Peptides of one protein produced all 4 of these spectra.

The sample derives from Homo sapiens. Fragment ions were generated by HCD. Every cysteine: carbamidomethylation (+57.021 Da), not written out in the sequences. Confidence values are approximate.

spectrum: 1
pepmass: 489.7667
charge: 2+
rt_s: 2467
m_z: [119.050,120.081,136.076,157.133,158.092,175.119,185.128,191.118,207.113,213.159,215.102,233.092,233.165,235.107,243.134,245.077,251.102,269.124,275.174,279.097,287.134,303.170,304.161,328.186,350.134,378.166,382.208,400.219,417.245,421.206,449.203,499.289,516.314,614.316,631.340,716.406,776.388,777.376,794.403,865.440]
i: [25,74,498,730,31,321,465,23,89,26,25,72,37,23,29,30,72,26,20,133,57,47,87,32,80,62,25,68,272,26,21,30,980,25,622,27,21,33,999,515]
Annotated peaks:
136.076  imm. Y
157.133  a2
158.092  y1-NH3
175.119  y1
185.128  b2
207.113  internal AY-CO
213.159  internal VL
215.102  internal DV
235.107  internal AY
243.134  internal LE
251.102  internal YD-CO
279.097  internal YD
287.134  y2-NH3
304.161  y2
328.186  internal DVL
350.134  internal AYD
378.166  internal YDV
400.219  y3-NH3
417.245  y3
449.203  internal AYDV
499.289  y4-NH3
516.314  y4
614.316  y5-NH3
631.340  y5
776.388  y6-H2O
777.376  y6-NH3
794.403  y6
865.440  y7
Candidate peptides:
#1 IAYDVLER (99%)

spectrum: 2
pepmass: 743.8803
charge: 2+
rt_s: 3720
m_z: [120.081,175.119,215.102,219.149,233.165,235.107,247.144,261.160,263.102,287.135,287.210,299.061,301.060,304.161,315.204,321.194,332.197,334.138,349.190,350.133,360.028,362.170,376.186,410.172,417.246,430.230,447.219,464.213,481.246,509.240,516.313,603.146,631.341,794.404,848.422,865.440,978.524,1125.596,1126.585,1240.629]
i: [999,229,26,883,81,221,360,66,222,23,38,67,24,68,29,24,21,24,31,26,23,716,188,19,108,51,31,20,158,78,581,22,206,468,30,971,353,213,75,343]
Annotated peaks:
120.081  imm. F
175.119  y1
215.102  internal VD
219.149  a2
233.165  internal FI-CO
235.107  internal AY
247.144  b2
261.160  internal FI
263.102  internal DF
287.135  y2-NH3
304.161  y2
332.197  internal FIA
350.133  internal AYD
362.170  b3
376.186  internal DFI
417.246  y3
481.246  a4
509.240  b4
516.313  y4
631.341  y5
794.404  y6
848.422  y7-NH3
865.440  y7
978.524  y8
1125.596  y9
1240.629  y10
Candidate peptides:
#1 FVDFIAYDVLER (99%)

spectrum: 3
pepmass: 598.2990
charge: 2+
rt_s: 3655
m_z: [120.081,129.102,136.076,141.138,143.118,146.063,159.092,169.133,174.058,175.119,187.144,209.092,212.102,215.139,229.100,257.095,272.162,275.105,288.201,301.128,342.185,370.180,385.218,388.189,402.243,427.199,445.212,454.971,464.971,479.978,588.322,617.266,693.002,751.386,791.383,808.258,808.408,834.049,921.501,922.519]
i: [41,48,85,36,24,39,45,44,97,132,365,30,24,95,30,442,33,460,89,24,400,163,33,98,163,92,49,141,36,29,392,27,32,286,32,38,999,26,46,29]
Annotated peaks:
136.076  imm. Y
146.063  a1
159.092  imm. W
174.058  b1
175.119  y1
187.144  internal TL-CO
215.139  internal TL
257.095  b2-H2O
272.162  internal TLG
275.105  b2
288.201  y2
301.128  internal WN
370.180  b3-H2O
385.218  y3-NH3
388.189  b3
402.243  y3
427.199  b4-H2O
445.212  b4
588.322  y4
751.386  y5
791.383  y6-NH3
808.408  y6
Candidate peptides:
#1 (ac)-MTLGYWNIR (99%)

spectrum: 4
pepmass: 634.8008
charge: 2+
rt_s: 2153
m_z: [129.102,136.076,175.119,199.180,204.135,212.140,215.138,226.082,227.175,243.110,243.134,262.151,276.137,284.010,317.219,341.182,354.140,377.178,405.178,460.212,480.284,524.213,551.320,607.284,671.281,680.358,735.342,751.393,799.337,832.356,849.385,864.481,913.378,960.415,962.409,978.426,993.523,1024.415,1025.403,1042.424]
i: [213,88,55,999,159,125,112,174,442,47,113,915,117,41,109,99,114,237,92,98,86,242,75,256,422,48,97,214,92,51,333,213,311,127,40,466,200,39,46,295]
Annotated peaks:
175.119  y1
199.180  a2
215.138  internal LE-CO
227.175  b2
243.110  internal NQ
243.134  internal LE
262.151  y2
377.178  y3
460.212  y4-CH4SO
524.213  y4
607.284  y5-CH4SO
671.281  y5
735.342  y6-CH4SO
799.337  y6
849.385  y7-CH4SO
913.378  y7
978.426  y8-CH4SO
1024.415  y8-H2O
1025.403  y8-NH3
1042.424  y8
Candidate peptides:
#1 ILENQFM(ox)DSR (99%)

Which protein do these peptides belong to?
Glutathione S-transferase Mu 2 (GSTM2, P28161).

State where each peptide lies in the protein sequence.
MTLGYWNIR (3-11), ILENQFMDSR (99-108), FVDFIAYDVLER (155-166), IAYDVLER (159-166).

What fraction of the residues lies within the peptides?
14% of the sequence (31 out of 218 residues).